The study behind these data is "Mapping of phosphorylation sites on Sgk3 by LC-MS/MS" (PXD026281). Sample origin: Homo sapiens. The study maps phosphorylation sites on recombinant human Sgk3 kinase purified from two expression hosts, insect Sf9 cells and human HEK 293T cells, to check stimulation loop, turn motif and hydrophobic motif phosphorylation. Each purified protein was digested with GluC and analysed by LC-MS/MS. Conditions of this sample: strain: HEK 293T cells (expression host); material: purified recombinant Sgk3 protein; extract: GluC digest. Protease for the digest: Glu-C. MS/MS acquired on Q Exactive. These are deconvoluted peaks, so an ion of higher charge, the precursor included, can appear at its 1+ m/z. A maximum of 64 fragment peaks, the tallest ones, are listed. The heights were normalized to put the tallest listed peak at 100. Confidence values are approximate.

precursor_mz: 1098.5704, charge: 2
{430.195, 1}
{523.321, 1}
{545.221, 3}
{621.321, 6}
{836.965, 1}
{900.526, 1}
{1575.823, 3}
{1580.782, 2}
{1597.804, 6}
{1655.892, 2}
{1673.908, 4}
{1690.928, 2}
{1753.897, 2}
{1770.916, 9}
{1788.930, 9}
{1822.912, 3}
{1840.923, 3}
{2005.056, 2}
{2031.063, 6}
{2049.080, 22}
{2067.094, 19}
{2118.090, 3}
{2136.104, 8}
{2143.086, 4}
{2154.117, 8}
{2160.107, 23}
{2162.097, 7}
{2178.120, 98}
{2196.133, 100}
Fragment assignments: 545.22 = y4, 1597.80 = y13, 1840.92 = y15 +KD, 1788.93 = b15, 2049.08 = b17 +FL, 1580.78 = y13-NH3, 1822.91 = y15-H2O, 1770.92 = b15-H2O, 2031.06 = b17-H2O, 2196.13 = p
Top candidate: LLEKDRQNRLGAKEDFLE + a sodium ion in place of a proton (+21.982 Da) (site open)
Confidence in the match: uncertain, 40%
Could also be: nothing close
Precursor neutral mass: 2195.126 Da